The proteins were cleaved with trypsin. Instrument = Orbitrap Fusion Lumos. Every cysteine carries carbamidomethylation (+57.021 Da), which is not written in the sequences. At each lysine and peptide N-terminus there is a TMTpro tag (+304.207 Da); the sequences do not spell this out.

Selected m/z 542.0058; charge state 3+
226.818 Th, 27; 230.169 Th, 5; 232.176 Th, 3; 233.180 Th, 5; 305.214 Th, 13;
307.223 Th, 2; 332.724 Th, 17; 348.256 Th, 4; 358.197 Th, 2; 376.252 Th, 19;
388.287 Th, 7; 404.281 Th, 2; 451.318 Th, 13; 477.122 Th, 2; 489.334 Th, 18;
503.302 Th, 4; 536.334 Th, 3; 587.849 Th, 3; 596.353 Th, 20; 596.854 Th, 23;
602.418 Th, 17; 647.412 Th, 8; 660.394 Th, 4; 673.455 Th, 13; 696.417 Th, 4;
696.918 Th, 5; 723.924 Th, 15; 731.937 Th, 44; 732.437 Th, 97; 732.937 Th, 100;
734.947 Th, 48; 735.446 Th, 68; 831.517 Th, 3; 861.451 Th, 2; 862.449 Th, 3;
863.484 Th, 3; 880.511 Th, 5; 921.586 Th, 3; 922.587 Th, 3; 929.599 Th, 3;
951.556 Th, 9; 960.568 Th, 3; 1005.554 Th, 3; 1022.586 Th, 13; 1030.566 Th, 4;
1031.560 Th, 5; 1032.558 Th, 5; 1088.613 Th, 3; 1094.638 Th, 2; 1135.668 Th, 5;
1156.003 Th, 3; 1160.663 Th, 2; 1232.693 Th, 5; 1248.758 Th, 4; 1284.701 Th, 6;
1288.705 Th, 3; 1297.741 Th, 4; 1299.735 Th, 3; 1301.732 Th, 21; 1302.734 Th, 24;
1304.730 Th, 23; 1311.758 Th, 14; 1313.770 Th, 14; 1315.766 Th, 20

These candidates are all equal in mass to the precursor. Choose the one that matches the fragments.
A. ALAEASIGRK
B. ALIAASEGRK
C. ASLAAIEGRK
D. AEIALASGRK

Best fit: B
Matched b and y ions: 7 for A, 13 for B, 7 for C and 5 for D.

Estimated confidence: very high
Labelled peaks:
- 376.252: b1
- 489.334: b2
- 602.418: b3
- 332.724: y3^2
- 673.455: b4
- 451.318: y1
- 305.214: cleaved tag
- 1022.586: y7
- 951.556: y6
- 647.412: y3-17
- 1135.668: y8
- 880.511: y5
- 1248.758: y9
- 348.256: a1
- 536.334: precursor-17^3
- 1005.554: y7-17
- 831.517: b6
- 863.484: y5-17
- 960.568: b7